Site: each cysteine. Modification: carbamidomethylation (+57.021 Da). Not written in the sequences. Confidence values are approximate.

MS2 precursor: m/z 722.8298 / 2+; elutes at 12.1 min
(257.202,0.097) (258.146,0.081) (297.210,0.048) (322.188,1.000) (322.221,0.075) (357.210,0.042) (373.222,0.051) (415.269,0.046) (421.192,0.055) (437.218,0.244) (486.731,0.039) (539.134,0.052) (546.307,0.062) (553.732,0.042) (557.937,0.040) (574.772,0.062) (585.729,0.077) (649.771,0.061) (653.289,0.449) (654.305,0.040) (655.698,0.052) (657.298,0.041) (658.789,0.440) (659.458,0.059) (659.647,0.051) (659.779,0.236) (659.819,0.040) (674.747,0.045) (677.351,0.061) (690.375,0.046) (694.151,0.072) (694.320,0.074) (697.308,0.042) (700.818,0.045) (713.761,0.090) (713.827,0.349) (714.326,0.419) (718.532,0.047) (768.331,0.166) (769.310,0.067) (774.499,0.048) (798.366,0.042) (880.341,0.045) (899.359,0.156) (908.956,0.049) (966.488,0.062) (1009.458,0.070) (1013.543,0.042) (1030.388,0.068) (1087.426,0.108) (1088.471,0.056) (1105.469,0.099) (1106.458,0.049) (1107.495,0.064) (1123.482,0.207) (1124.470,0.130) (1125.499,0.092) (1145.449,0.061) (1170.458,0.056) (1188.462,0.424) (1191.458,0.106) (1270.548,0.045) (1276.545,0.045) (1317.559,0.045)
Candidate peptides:
- KKTGMMDTDDFR, 0.99
Modified residues: none; Cleavages seen: 10 of 11; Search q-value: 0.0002; Precursor neutral mass: 1443.645 Da
Fragment matches: {"y2": 322.188, "b4": 415.269, "y3": 437.218, "b5": 546.307, "b10-17^2": 553.732, "y10-18^2": 585.729, "y11-18^2": 649.771, "y5": 653.289, "y11^2": 658.789, "b6": 677.351, "p-18^2": 713.827, "p-17^2": 714.326, "y6": 768.331, "y7": 899.359, "y8": 1030.388, "y9": 1087.426, "b10-18": 1105.469, "b10-17": 1106.458, "b10": 1123.482, "y10-18": 1170.458, "y10": 1188.462, "b11": 1270.548}

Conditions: The sample is from Ovis aries. Proteolysis: trypsin. Instrument for these spectra: timsTOF Pro.